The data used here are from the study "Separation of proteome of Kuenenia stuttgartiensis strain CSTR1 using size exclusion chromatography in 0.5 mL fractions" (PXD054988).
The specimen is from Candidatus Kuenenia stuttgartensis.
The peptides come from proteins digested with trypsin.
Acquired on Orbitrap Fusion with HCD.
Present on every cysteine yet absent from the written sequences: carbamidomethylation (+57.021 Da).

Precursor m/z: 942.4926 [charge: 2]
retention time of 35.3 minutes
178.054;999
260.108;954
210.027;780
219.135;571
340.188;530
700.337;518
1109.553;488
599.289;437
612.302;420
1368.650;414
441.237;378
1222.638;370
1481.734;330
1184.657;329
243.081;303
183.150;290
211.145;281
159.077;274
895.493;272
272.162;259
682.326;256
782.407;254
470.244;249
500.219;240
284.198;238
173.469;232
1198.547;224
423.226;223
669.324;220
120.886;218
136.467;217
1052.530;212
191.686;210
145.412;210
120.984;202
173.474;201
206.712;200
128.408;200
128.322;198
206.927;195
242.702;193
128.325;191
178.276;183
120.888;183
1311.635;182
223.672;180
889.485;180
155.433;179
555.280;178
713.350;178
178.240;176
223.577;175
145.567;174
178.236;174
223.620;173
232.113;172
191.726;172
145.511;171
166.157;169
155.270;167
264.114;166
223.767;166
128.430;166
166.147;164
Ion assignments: [(219.135, "y2+ +SL"), (1184.657, "y12+"), (260.108, "b2+ +VC"), (470.244, "b4+ +PI"), (599.289, "b5+ +E"), (700.337, "b6+ +T"), (1198.547, "b11+"), (1311.635, "b12+ +I"), (1368.650, "b13+ +G"), (1481.734, "b14+ +L"), (272.162, "y3-H2O+"), (682.326, "b6-H2O+"), (232.113, "a2+"), (284.198, "int(IGL)"), (340.188, "int(PIE)"), (441.237, "int(PIET)"), (500.219, "int(CPIE)"), (612.302, "int(PEGTNI)")]
Top candidate: VCPIETPEGTNIGLIASL
Estimated confidence: 99%
PTMs: only the fixed ones; Elemental formula: C82H138N20O28S; Monoisotopic mass: 1882.9710 Da; Mass error: -0.2 ppm; Intensity explained: 38%; Bonds covered: 9 of 17; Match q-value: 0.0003; Organism: Kuenenia stuttgartiensis